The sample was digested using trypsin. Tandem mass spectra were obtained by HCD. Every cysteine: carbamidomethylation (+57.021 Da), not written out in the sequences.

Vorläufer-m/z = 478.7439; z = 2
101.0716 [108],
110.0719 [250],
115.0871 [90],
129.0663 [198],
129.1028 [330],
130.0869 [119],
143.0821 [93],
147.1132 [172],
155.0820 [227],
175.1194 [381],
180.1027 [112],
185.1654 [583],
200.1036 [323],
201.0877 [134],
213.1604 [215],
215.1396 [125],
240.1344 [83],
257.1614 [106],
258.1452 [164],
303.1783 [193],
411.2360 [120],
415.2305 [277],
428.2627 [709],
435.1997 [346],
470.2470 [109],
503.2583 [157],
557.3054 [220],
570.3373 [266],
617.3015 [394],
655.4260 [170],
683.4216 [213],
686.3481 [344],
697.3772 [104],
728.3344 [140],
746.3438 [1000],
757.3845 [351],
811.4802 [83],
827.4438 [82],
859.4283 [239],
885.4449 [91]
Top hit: AGAAEEPGVR - 0.99
Bonds covered: 7 of 9; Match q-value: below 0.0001; Protein's organism: Homo sapiens; Observed mass: 955.473 Da; Order not shown by the fragments: P7-V9
Matched peaks:
- 101.0716: a2
- 129.0663: b2
- 175.1194: y1
- 200.1036: b3
- 257.1614: y2-NH3
- 411.2360: y4-NH3
- 428.2627: y4
- 557.3054: y5
- 686.3481: y6
- 757.3845: y7
- 885.4449: y9